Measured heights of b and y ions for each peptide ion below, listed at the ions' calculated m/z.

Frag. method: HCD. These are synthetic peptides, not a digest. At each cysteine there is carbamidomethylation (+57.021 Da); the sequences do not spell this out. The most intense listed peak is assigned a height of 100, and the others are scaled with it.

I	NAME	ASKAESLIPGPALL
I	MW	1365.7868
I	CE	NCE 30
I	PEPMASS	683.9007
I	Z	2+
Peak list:
132.102 2 (y1)
245.186 13 (y2)
287.171 1 (b3)
358.208 3 (b4)
413.276 11 (y4)
470.297 4 (y5)
477.766 3 (b10 2+)
487.251 8 (b5)
526.293 3 (b11 2+)
561.811 5 (b12 2+)
567.350 100 (y6)
574.283 3 (b6)
618.353 2 (b13 2+)
680.434 9 (y7)
687.367 16 (b7)
800.451 49 (b8)
897.504 2 (b9)
954.525 7 (b10)
1122.615 13 (b12)
1235.699 1 (b13)
END

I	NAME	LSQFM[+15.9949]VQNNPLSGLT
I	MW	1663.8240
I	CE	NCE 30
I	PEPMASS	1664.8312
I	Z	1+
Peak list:
476.250 36 (b4)
587.340 100 (y6)
623.286 56 (b5)
701.383 20 (y7)
722.354 71 (b6)
850.413 50 (b7)
964.456 49 (b8)
1078.499 78 (b9)
1288.635 17 (b11)
END

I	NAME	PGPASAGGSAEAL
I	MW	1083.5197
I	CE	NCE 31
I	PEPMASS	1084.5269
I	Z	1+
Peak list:
132.102 1 (y1)
155.081 20 (b2)
203.139 2 (y2)
252.134 20 (b3)
323.171 98 (b4)
332.182 3 (y3)
410.203 39 (b5)
481.241 46 (b6)
538.262 20 (b7)
547.272 3 (y6)
595.283 24 (b8)
604.294 9 (y7)
675.331 13 (y8)
682.315 41 (b9)
753.353 49 (b10)
762.363 15 (y9)
833.400 2 (y10)
882.395 100 (b11)
930.453 67 (y11)
953.432 74 (b12)
987.474 27 (y12)
END

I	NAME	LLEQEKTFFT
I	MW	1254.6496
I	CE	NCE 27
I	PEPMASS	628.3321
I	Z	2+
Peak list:
120.066 44 (y1)
227.175 86 (b2)
267.134 56 (y2)
356.218 17 (b3)
450.727 2 (y7 2+)
484.277 8 (b4)
495.269 4 (b8 2+)
515.250 12 (y4)
568.803 10 (b9 2+)
571.790 8 (y9 2+)
613.319 15 (b5)
643.345 24 (y5)
741.414 7 (b6)
772.388 33 (y6)
842.462 18 (b7)
900.446 39 (y7)
989.530 62 (b8)
1029.489 100 (y8)
1136.599 24 (b9)
1142.573 18 (y9)
END

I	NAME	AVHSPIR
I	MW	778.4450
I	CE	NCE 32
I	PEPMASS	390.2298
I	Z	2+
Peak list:
171.113 6 (b2)
175.119 34 (y1)
305.177 64 (y5 2+)
308.172 14 (b3)
354.711 2 (y6 2+)
385.256 50 (y3)
395.204 2 (b4)
472.288 100 (y4)
609.347 54 (y5)
END

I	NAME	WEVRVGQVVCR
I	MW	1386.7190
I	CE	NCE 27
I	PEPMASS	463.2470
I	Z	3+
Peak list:
175.119 2 (y1)
316.129 5 (b2)
335.150 4 (y2)
428.227 2 (b7 2+)
434.218 9 (y3)
487.272 6 (y8 2+)
533.286 6 (y4)
536.806 58 (y9 2+)
601.327 100 (y10 2+)
718.366 2 (y6)
817.435 2 (y7)
855.447 2 (b7)
END

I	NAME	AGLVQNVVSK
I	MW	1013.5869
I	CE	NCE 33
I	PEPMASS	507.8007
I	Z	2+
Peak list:
129.066 6 (b2)
147.113 8 (y1)
234.145 35 (y2)
242.150 70 (b3)
333.213 24 (y3)
337.695 2 (y6 2+)
341.218 10 (b4)
387.229 15 (y7 2+)
432.282 9 (y4)
443.771 2 (y8 2+)
546.325 36 (y5)
583.320 1 (b6)
674.383 100 (y6)
682.388 3 (b7)
773.452 83 (y7)
886.536 6 (y8)
943.557 7 (y9)
END

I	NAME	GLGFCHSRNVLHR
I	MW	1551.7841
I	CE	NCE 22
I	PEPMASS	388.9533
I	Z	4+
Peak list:
171.113 5 (b2)
175.119 2 (y1)
375.203 1 (b4)
393.537 6 (y9 3+)
425.262 2 (y3)
441.257 4 (y7 2+)
442.560 4 (y10 3+)
461.567 100 (y11 3+)
499.261 1 (y12 3+)
509.786 8 (y8 2+)
589.802 12 (y9 2+)
END